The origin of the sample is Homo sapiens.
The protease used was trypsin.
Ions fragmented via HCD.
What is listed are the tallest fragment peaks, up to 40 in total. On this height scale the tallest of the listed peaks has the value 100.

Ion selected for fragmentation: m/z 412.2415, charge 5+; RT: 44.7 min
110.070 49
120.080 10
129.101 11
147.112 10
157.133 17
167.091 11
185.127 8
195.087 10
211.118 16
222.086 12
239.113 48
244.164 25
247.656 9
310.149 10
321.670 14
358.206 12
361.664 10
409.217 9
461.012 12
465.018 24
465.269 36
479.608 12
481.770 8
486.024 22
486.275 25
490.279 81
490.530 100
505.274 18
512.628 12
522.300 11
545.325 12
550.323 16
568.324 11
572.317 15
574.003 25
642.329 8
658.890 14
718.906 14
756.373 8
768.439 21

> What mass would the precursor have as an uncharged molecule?
2056.171 Da. Working: subtract the proton mass 1.00728 from the m/z, then multiply by 5.

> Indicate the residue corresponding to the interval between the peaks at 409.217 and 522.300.
The spacing of 113.083 matches leucine or isoleucine (L/I), whose residue mass is 113.084.

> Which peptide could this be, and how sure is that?
VTHALVNIRAIINHFNPK (secure, 99%)

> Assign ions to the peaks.
immonium H (110.070), immonium F (120.080), y1-H2O (129.101), y1 (147.112), y2 (244.164), internal-THA (310.149), y5++ (321.670), y3 (358.206), b4 (409.217), y12+++ (479.608), y4 (505.274), y13+++ (512.628), b5 (522.300), y14+++ (550.323), y15+++ (574.003), y5 (642.329), y12++ (718.906), y6 (756.373), y13++ (768.439)